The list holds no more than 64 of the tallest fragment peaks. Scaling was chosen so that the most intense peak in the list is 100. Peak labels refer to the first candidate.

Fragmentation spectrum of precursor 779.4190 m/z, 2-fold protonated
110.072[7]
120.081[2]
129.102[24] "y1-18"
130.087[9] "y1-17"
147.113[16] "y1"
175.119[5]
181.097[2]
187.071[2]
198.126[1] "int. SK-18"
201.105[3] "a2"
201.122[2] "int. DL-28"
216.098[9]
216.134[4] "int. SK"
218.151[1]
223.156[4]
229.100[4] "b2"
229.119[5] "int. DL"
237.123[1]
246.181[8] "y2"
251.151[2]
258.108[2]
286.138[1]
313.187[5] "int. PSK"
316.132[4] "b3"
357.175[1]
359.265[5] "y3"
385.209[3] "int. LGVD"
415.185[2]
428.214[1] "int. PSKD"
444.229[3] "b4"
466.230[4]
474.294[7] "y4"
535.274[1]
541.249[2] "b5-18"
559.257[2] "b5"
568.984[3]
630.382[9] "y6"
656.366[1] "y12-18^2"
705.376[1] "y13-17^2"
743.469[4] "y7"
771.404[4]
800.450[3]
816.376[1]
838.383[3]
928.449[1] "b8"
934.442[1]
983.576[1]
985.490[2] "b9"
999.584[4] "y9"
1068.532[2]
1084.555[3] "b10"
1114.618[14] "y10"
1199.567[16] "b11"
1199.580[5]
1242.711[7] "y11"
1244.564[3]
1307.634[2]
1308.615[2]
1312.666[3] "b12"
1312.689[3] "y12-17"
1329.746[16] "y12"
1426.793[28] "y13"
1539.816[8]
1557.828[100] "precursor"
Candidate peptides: {"MPSKDQQLGVDLVK": "99%"}
Monoisotopic mass: 1556.8232 Da; Error: +0.1 ppm; Explained intensity: 79%; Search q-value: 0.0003; Protein: Heat shock protein 60 (NEMVEDRAFT_v1g178049, A7RHS7); Position in protein: 466-479; Protein's organism: Nematostella vectensis; Order taken from the database: none

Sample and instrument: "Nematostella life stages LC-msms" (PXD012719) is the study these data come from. Taxonomy: Nematostella vectensis. The digestion used trypsin. The experiment used Q Exactive as its mass spectrometer. Fragments with a clear isotope pattern were recalculated as singly charged ions.